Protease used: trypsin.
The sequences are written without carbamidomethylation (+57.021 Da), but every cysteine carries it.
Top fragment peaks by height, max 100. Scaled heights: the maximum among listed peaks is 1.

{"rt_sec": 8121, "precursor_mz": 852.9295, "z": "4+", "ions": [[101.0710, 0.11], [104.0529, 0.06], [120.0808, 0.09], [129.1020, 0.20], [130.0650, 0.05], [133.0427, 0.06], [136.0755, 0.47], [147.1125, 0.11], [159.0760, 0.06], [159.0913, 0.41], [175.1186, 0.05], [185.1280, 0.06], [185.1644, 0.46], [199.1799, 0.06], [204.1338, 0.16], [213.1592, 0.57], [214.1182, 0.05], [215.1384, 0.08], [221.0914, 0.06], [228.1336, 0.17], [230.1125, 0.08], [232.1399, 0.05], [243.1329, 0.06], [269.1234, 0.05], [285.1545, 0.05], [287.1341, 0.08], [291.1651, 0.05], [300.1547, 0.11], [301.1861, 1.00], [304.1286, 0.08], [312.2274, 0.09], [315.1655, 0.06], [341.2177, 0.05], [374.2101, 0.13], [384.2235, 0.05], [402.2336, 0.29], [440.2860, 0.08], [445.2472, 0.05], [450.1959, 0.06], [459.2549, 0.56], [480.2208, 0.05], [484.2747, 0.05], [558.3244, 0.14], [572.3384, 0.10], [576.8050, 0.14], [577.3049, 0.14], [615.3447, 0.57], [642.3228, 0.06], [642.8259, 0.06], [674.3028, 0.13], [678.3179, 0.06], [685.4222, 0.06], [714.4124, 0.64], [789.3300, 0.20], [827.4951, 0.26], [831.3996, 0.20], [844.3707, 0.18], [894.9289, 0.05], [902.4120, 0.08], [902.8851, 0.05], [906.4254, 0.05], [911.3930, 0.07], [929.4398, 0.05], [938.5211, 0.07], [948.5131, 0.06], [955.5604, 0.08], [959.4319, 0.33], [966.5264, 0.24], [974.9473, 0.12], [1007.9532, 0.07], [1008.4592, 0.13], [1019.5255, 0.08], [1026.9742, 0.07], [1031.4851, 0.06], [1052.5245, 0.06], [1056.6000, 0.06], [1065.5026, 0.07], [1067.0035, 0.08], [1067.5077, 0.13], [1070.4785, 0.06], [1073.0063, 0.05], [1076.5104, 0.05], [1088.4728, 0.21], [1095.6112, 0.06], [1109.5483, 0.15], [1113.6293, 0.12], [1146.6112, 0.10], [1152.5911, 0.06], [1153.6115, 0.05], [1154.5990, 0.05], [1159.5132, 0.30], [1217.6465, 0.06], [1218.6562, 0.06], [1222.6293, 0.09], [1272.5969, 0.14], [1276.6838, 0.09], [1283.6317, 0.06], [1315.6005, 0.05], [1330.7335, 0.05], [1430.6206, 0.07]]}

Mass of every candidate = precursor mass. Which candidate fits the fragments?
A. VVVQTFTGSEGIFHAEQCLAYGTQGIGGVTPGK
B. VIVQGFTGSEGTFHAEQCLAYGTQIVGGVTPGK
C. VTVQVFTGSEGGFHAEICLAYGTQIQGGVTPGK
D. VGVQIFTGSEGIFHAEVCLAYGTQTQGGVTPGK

B fits best. b and y ion matches: 9 for A, 19 for B, 8 for C and 7 for D.

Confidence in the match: 0.99
Annotation: {"101.07": "imm. Q", "120.08": "imm. F", "129.10": "y1-H2O", "133.04": "imm. C(cam)", "136.08": "imm. Y", "147.11": "y1", "159.08": "internal TG", "185.13": "internal LA", "185.16": "a2", "204.13": "y2", "213.16": "b2", "214.12": "internal VGG", "221.09": "internal YG", "228.13": "internal VQ", "230.11": "internal TQ", "269.12": "internal GTQ-H2O", "285.15": "internal VQG", "287.13": "internal GTQ", "301.19": "y3", "312.23": "b3", "315.17": "internal GGVT", "341.22": "internal IVQ", "384.22": "y4-H2O", "402.23": "y4", "440.29": "b4", "450.20": "internal YGTQ", "484.27": "y5-NH3", "558.32": "y6", "615.34": "y7", "714.41": "y8", "827.50": "y9", "894.93": "b17++", "938.52": "y10-NH3", "955.56": "y10", "974.95": "b18++", "1031.49": "b19++", "1056.60": "y11", "1067.00": "b20++", "1067.51": "b20++ isotope", "1095.61": "y12-H2O", "1113.63": "y12", "1276.68": "y13"}